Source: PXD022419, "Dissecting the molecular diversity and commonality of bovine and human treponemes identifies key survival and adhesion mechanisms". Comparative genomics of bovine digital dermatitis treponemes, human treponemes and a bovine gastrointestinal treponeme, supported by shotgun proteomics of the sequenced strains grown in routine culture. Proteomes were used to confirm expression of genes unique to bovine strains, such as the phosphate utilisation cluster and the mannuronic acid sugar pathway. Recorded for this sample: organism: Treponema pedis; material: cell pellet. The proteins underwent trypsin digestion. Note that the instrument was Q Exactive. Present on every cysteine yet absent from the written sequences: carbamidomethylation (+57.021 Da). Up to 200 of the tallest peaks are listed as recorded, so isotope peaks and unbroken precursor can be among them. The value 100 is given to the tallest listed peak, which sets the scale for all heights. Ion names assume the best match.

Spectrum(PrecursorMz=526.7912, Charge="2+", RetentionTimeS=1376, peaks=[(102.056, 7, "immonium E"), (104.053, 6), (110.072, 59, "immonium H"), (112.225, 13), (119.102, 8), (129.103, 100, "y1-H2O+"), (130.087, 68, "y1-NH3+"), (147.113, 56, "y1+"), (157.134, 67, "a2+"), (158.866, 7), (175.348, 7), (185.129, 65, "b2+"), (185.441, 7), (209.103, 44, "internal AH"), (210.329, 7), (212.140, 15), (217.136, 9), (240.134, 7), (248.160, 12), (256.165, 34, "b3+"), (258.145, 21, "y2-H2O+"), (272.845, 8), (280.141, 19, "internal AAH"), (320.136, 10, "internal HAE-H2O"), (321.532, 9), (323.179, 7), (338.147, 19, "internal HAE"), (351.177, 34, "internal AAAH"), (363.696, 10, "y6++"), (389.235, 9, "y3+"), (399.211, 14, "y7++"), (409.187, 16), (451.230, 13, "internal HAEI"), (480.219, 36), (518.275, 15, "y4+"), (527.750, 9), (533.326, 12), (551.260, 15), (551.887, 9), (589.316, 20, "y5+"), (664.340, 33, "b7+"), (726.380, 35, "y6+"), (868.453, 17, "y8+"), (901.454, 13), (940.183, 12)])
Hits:
#1 LAAAHAEIEK 0.99
PTMs: none
Formula: C46H77N13O15
Matched intensity: 76%
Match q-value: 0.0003
Protein: Pyruvate, phosphate dikinase (ppdK, S6A7V9)
Neutral mass: 1051.568 Da
Order taken from the database: L1-A2, I8-E9